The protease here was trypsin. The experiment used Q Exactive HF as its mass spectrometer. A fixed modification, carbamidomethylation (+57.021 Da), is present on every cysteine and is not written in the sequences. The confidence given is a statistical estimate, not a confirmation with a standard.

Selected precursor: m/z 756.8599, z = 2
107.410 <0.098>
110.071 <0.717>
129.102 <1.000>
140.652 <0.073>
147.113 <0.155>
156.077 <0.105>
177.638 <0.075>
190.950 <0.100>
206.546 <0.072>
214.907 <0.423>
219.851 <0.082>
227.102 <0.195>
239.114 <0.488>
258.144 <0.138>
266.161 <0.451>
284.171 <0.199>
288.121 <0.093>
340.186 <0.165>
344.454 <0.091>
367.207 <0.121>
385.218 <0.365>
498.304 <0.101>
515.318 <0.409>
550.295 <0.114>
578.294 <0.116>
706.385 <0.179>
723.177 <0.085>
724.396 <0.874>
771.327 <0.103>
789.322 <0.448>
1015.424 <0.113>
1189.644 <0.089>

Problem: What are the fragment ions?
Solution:
mz,ion
147.113,y1
284.171,y2
385.218,y3
498.304,y4
724.396,y6
258.144,b2
789.322,b7
1015.424,b9
129.102,y1-H2O
266.161,y2-H2O
367.207,y3-H2O
706.385,y6-H2O
227.102,int(PE)
239.114,int(TH)
288.121,int(DTA)
340.186,int(PEI)
578.294,int(PEITH)
110.071,imm H

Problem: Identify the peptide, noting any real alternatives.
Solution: KEDTAEDPEITHK
Conf.: firm

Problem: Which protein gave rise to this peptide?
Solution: Peptidyl-prolyl cis-trans isomerase D (CPR5, P35176), residues 23 to 35.

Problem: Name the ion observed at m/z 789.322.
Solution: It is b7 at m/z 789.322: the first 7 residues (KEDTAED), charge 1+.

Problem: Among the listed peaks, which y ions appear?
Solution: y1, y2, y3, y4 and y6.

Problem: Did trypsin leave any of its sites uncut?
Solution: The enzyme failed to cut after K1, giving a count of 1.